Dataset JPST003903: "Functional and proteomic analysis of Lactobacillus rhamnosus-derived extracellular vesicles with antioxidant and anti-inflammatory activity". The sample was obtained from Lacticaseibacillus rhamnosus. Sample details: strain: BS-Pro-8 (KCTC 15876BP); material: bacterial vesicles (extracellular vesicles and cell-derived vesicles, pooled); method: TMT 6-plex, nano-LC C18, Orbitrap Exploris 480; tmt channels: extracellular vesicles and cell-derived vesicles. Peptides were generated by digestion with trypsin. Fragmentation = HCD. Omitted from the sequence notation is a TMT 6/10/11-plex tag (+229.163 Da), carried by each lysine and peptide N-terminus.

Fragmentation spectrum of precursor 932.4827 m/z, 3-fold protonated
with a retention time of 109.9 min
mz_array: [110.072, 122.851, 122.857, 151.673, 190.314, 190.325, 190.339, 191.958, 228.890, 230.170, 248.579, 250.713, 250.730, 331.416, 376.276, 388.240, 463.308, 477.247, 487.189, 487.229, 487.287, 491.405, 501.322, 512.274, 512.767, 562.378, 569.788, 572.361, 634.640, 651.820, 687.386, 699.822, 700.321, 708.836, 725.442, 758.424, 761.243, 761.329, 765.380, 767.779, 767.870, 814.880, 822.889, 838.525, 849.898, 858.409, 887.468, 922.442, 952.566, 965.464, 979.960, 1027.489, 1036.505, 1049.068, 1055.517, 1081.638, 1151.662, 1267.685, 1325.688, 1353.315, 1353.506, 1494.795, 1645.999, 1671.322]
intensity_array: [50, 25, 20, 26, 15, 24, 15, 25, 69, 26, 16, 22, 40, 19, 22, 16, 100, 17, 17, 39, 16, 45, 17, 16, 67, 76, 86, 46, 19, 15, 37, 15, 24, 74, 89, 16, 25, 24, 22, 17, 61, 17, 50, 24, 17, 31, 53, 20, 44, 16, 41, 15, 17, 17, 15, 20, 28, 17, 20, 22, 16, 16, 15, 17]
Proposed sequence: SAIAN(deam)AEHNYDLDAQNLYVSK
Conf.: firm
Modified residues: deamidation on N5; Error: +3.0 ppm; Share of listed intensity explained: 55%; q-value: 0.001; Taxon: Lacticaseibacillus rhamnosus
Explained peaks:
* 110.072 = imm H
* 230.170 = intact tag
* 376.276 = y1
* 388.240 = b2
* 463.308 = y2
* 501.322 = b3
* 512.767 = b8++
* 562.378 = y3
* 569.788 = b9++
* 572.361 = b4
* 687.386 = b5
* 699.822 = b11-H2O++
* 700.321 = b11-NH3++
* 708.836 = b11++
* 725.442 = y4
* 758.424 = b6
* 765.380 = b12++
* 822.889 = b13++
* 838.525 = y5
* 849.898 = b14-NH3++
* 858.409 = b14++
* 887.468 = b7
* 922.442 = b15++
* 952.566 = y6
* 1027.489 = b17-NH3++
* 1151.662 = y8
* 1494.795 = y11